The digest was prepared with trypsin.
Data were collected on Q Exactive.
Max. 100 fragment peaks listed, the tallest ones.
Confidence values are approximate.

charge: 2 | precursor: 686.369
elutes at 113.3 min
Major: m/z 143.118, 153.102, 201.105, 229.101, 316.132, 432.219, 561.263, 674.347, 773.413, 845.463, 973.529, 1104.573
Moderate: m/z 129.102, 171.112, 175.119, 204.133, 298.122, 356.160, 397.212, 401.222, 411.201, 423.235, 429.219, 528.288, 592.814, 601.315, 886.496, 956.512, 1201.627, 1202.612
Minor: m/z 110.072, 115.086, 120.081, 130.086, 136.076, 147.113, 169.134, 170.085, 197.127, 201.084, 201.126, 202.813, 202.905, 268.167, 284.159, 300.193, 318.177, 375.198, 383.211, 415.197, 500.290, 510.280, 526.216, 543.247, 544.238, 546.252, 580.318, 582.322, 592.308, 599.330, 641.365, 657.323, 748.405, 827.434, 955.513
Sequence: AVPMSLVLEGGNGK - 99%
Modifications: none
Elemental formula: C59H102N16O19S
Calculated monoisotopic mass: 1370.7228 Da
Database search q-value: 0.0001
Precursor neutral mass: 1370.723 Da
Order taken from the database: A1-V2
Labelled peaks: y1-H2O = 129.102, y1-NH3 = 130.086, a2 = 143.118, y1 = 147.113, b2-H2O = 153.102, internal VP-CO = 169.134, b2 = 171.112, internal VP = 197.127, internal PM-CO = 201.105, y2 = 204.133, internal PM = 229.101, b3 = 268.167, internal PMS-H2O = 298.122, internal SLV = 300.193, internal PMS = 316.132, y3 = 318.177, y4 = 375.198, y5-NH3 = 415.197, internal PMSL = 429.219, y5 = 432.219, internal PMSLV = 528.288, y6-H2O = 543.247, y6-NH3 = 544.238, y6 = 561.263, y12-H2O++ = 592.308, b6 = 599.330, y12++ = 601.315, internal PMSLVL = 641.365, y7-NH3 = 657.323, y7 = 674.347, y8 = 773.413, y9 = 886.496, y10-H2O = 955.513, y10-NH3 = 956.512, y10 = 973.529, y11 = 1104.573, y12 = 1201.627